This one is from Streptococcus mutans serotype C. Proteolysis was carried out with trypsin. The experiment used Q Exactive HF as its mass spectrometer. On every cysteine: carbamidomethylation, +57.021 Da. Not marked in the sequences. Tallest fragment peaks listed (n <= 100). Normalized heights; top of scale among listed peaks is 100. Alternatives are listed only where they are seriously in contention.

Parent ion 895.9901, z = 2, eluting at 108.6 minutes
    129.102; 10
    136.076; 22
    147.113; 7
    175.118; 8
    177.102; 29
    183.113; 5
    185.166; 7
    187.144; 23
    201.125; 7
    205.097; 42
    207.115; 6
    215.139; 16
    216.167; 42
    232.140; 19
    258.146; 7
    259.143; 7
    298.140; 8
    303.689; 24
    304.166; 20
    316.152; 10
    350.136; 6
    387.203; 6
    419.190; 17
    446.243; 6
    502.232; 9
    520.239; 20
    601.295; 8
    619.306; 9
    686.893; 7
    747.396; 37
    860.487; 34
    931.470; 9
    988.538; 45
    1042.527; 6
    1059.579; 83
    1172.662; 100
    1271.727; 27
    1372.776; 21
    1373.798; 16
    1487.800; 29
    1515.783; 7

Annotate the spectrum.
147.113 -> y1 +K, 747.396 -> y6, 860.487 -> y7 +L, 988.538 -> y8 +Q, 1059.579 -> y9 +A, 1172.662 -> y10 +L, 1271.727 -> y11 +V, 1372.776 -> y12 +T, 686.893 -> y12^2, 1487.800 -> y13 +D, 205.097 -> b2 +GF, 304.166 -> b3 +V, 419.190 -> b4 +D, 520.239 -> b5 +T, 619.306 -> b6 +V, 129.102 -> y1-H2O, 258.146 -> y2-H2O, 502.232 -> b5-H2O, 601.295 -> b6-H2O, 177.102 -> a2, 183.113 -> int. TV-H2O, 201.125 -> int. TV, 298.140 -> int. VDT-H2O, 316.152 -> int. VDT

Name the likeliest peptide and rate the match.
1. GFVDTVLAQLSLRDEK | almost certain, 99%

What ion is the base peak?
The peak at m/z 1172.662 comes from y10, that is, the last 10 residues (LAQLSLRDEK), charge 1+.

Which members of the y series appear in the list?
y1, y6, y7, y8, y9, y10, y11, y12 and y13.

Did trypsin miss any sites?
Yes; the enzyme missed 1, after R13.

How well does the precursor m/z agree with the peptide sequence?
Error +4.6 ppm vs. calculated m/z 895.9860.